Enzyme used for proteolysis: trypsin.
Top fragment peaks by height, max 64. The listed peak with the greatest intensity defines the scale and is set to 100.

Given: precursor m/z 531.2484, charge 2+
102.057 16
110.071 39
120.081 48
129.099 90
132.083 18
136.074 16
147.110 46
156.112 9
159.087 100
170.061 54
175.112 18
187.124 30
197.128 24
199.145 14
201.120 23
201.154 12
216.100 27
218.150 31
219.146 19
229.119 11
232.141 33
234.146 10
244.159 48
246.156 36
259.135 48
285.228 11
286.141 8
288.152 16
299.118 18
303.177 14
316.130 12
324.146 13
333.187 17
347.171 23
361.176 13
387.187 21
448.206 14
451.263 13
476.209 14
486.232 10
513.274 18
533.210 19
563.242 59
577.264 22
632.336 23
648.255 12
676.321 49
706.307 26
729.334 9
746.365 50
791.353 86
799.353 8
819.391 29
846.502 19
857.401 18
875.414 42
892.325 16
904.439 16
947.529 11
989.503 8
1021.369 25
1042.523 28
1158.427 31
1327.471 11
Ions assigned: 102.057 [immonium E] | 147.110 [y1] | 201.120 [y2-NH3] | 218.150 [y2] | 316.130 [b2] | 448.206 [y4] | 632.336 [y6] | 729.334 [b6] | 746.365 [y7] | 857.401 [y8-H2O] | 875.414 [y8]
Putative peptide: WENALDDAK (prob. 99%)
Modifications: none
Calculated mass: 1060.4825 Da
Bond coverage: 7 of 8
Neutral mass: 1060.482 Da